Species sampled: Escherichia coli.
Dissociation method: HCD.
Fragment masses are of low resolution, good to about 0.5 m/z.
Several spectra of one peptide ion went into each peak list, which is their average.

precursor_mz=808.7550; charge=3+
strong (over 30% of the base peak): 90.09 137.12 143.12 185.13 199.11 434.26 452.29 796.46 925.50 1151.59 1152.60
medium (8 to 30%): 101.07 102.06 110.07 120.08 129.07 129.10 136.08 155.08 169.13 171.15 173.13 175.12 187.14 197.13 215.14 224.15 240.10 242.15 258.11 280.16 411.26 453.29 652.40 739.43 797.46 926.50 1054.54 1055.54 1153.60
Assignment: EQSK[Deamidated]PVTIVGLQ[Deamidated]PEEGSSIPGIR[Deamidated]
Estimated probability: 0.60
Assigned peaks:
| m/z | ion |
|---|---|
| 240.10 | b2-H2O |
| 258.11 | b2 |
| 652.40 | b6-H2O |